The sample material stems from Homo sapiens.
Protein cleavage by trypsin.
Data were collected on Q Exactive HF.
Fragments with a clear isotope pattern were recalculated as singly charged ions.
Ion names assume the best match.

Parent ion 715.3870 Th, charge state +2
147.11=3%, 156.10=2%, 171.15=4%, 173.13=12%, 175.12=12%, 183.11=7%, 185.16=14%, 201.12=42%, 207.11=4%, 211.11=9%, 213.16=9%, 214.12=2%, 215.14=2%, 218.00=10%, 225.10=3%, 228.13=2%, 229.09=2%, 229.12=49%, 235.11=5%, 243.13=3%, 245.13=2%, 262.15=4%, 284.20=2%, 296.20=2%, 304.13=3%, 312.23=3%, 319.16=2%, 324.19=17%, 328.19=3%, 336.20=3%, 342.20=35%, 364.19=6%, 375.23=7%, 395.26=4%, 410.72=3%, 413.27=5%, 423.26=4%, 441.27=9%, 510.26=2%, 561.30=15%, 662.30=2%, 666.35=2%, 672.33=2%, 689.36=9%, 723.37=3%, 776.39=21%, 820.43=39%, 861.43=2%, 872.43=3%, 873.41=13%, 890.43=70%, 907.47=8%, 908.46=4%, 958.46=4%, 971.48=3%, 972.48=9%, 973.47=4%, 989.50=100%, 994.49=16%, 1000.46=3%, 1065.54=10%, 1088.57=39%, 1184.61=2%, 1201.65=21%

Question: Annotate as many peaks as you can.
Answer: y1 175.12; int VL-CO 185.16; a2 201.12; b2-H2O 211.11; int VL 213.16; int VN 214.12; int EI-CO 215.14; b2 229.12; int EI 243.13; y2-NH3 245.13; y2 262.15; int VLV 312.23; b3-H2O 324.19; b3 342.20; y3 375.23; a4 413.27; b4-H2O 423.26; b4 441.27; y5 561.30; y6-NH3 672.33; y6 689.36; y7 776.39; y8-H2O 872.43; y8-NH3 873.41; y8 890.43; y9-H2O 971.48; y9-NH3 972.48; y9 989.50; y10 1088.57; y11 1201.65

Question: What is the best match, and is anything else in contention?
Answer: EVLVVNSQGEISR 99%

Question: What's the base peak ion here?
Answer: At m/z 989.50: y9, corresponding to the last 9 residues (VNSQGEISR), charge 1+.